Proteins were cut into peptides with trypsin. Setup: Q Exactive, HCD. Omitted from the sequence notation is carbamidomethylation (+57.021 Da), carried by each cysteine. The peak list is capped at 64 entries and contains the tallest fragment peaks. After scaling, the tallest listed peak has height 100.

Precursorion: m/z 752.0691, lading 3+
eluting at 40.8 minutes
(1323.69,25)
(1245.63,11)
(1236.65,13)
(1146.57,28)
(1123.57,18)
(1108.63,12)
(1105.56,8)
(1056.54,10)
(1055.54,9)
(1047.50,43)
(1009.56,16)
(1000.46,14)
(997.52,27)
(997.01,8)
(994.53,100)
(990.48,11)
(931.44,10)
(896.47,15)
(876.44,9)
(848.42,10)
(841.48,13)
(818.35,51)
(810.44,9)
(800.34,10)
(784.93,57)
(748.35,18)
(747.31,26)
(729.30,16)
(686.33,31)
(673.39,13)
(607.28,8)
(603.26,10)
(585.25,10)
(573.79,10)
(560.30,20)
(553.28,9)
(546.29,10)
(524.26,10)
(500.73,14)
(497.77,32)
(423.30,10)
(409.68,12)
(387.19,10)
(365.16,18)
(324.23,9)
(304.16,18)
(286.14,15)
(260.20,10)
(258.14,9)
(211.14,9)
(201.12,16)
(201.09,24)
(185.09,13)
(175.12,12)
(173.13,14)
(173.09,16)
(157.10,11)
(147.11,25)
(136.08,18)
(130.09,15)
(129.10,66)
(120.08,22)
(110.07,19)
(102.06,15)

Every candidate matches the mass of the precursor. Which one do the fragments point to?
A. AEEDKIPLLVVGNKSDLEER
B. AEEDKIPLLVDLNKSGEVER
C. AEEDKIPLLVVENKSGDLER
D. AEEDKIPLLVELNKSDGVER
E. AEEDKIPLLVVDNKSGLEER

Candidate A.

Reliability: near certain
Annotated peaks: 784.93 [y14^2]; 1047.50 [y9]; 686.33 [b6]; 1146.57 [y10]; 201.09 [b2]; 748.35 [y6]; 304.16 [y2]; 1009.56 [b9]; 173.09 [a2]; 102.06 [E immonium]; 896.47 [b8]; 841.48 [y15^2]; 1108.63 [b10]; 175.12 [y1]; 1245.63 [y11]; 990.48 [y8]; 546.29 [y4]; 524.26 [y9^2]; 423.30 [PLLV internal]; 573.79 [y10^2]; 324.23 [IPL internal]; 876.44 [y7]